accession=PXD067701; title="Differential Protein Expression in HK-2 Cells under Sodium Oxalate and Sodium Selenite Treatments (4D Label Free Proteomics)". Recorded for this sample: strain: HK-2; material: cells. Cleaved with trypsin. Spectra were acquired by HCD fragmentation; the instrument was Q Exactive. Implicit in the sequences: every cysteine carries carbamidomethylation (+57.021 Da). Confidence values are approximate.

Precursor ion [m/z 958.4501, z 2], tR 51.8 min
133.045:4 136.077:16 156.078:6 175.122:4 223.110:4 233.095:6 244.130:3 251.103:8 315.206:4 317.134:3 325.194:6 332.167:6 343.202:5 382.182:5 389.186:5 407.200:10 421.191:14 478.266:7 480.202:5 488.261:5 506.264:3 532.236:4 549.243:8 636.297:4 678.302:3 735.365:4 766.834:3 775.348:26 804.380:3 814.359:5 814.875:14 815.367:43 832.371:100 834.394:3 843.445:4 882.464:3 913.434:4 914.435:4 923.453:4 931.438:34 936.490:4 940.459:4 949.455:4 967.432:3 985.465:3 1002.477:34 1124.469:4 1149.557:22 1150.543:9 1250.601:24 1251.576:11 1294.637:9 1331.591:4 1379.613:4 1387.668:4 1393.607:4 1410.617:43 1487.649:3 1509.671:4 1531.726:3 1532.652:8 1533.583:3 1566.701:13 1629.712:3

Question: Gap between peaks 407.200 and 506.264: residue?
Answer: Here the gap is 99.064, a match for valine (V) with its residue mass of 99.068.

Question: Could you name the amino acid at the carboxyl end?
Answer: Lysine, written K.

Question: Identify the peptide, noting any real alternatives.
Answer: YSVGVCTFAVGPEQGGCK (prob. 99%)

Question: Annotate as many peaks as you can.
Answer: 421.191 [y4], 549.243 [y5], 678.302 [y6], 775.348 [y7], 832.371 [y8], 931.438 [y9], 1002.477 [y10], 1149.557 [y11], 1250.601 [y12], 1410.617 [y13], 1509.671 [y14], 1566.701 [y15], 251.103 [b2], 407.200 [b4], 506.264 [b5], 985.465 [b9], 814.359 [y8-H2O], 913.434 [y9-H2O], 1393.607 [y13-NH3], 233.095 [b2-H2O], 332.167 [b3-H2O], 389.186 [b4-H2O], 488.261 [b5-H2O], 967.432 [b9-H2O], 223.110 [a2], 949.455 [p-H2O 2+], 244.130 [int. SVG], 343.202 [int. SVGV], 133.045 [imm(C(cam))], 136.077 [imm(Y)], 914.435 [y9-H2O isotope]

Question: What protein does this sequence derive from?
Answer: Cation-independent mannose-6-phosphate receptor (IGF2R, P11717), residues 1834 to 1851.

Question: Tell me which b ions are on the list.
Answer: b2, b4, b5 and b9.